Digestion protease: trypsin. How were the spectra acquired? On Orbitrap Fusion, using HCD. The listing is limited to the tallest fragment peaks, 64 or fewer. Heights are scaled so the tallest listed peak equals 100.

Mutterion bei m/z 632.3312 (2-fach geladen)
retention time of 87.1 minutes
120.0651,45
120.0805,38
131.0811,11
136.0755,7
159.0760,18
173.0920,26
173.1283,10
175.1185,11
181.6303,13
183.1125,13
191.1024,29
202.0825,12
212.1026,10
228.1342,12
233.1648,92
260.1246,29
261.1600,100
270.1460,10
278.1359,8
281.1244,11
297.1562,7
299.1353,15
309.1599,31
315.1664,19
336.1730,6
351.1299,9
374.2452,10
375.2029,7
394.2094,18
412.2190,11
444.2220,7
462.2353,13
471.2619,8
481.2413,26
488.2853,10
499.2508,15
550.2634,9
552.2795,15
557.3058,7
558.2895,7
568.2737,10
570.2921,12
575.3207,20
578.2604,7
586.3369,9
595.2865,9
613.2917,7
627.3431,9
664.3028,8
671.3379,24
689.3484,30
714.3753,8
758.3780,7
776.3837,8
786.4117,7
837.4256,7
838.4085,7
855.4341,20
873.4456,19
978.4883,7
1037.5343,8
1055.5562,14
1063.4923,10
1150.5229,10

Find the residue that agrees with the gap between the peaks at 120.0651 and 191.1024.
The step is 71.0373; alanine (A) has residue mass 71.0371 and matches it.

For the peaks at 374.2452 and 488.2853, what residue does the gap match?
The gap amounts to 114.0401; the matching residue is asparagine (N) at residue mass 114.0429.

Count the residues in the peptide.
13 residues in total.

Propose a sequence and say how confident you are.
LFINSPGGSLSAT
Est. probability: 99%

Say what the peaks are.
120.0651: y1
191.1024: y2
278.1359: y3
689.3484: y8
776.3837: y9
261.1600: b2
374.2452: b3
488.2853: b4
575.3207: b5
786.4117: b8
873.4456: b9
173.0920: y2-H2O
260.1246: y3-H2O
671.3379: y8-H2O
758.3780: y9-H2O
471.2619: b4-NH3
557.3058: b5-H2O
558.2895: b5-NH3
855.4341: b9-H2O
1055.5562: b11-H2O
233.1648: a2
131.0811: int. SA-CO
159.0760: int. SA
202.0825: int. NS
212.1026: int. PGG
228.1342: int. IN
281.1244: int. NSP-H2O
297.1562: int. INS-H2O
299.1353: int. NSP
315.1664: int. INS
375.2029: int. FIN
412.2190: int. INSP
462.2353: int. FINS
499.2508: int. PGGSLS
120.0805: imm. F

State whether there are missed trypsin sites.
No missed sites.